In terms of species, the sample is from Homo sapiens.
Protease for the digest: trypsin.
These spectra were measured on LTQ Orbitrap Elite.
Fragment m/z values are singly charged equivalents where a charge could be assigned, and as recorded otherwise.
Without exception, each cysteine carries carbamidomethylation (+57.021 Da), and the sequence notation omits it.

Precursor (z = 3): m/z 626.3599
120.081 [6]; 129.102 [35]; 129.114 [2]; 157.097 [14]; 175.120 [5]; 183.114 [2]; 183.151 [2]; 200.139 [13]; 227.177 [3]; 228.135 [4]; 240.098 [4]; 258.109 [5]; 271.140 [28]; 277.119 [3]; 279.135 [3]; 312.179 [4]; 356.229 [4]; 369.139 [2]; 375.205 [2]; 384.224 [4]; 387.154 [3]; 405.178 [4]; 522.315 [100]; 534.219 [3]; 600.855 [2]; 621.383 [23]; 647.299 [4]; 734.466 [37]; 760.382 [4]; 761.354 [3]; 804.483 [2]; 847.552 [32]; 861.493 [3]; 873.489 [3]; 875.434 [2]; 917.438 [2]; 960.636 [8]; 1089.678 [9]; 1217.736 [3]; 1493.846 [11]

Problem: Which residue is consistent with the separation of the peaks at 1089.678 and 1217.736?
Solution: Peak-to-peak difference 128.058; matches glutamine (Q), residue mass 128.059.

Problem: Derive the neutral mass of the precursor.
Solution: With 1.00728 as the proton mass, (m/z − 1.00728) × 3 = 1876.058 Da.

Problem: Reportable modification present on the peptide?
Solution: No, none to report.

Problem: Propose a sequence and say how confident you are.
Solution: GVNLFEQEIILVPIHR
Confidence in the match: 99%
Could also be: none close

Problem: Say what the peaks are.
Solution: 522.315 y4+, 734.466 y6+, 129.102 a2+, 847.552 y7+, 271.140 b3+, 621.383 y5+, 157.097 b2+, 200.139 internal NL-CO, 1493.846 y12+, 1089.678 y9+, 960.636 y8+, 120.081 imm. F, 175.120 y1+, 258.109 internal EQ, 356.229 a4+, 384.224 b4+, 312.179 y2+, 228.135 internal NL, 240.098 internal EQ-H2O, 405.178 internal FEQ, 277.119 internal FE, 227.177 internal II, 1217.736 y10+, 387.154 internal EQE, 534.219 internal FEQE, 369.139 internal EQE-H2O, 917.438 b8+, 600.855 y10-NH3++, 129.114 imm. R, 375.205 internal NLF

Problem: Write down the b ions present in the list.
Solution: b2, b3, b4 and b8.

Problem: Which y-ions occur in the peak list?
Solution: y1, y2, y4, y5, y6, y7, y8, y9, y10 and y12.